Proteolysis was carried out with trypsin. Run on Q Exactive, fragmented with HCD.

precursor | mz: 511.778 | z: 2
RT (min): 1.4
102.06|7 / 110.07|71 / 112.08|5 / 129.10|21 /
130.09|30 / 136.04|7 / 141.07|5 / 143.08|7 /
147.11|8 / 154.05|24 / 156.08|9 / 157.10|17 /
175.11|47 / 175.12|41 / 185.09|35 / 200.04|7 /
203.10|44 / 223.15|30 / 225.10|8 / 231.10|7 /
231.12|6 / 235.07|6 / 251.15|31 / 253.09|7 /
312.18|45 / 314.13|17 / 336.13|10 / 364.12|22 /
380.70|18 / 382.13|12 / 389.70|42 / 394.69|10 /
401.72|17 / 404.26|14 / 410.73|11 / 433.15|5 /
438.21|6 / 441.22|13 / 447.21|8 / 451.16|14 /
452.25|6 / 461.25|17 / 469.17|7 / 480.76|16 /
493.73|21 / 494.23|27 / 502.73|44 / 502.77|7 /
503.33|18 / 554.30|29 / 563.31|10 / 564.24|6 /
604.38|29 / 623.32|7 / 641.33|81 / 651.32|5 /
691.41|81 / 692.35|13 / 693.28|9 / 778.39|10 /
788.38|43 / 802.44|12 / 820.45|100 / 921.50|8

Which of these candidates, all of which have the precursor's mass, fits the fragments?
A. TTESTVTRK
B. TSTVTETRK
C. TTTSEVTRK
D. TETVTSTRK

(A)

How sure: 99%
Peak labels: {"147.11": "y(1)", "404.26": "y(3)", "503.33": "y(4)", "604.38": "y(5)", "691.41": "y(6)", "820.45": "y(7)", "410.73": "y(7)++", "921.50": "y(8)", "461.25": "y(8)++", "203.10": "b(2)", "129.10": "y(1)-H2O", "130.09": "y(1)-NH3", "802.44": "y(7)-H2O", "401.72": "y(7)-H2O++", "452.25": "y(8)-H2O++", "185.09": "b(2)-H2O", "314.13": "b(3)-H2O", "175.11": "a(2)", "502.77": "precursor-H2O++", "102.06": "immonium E"}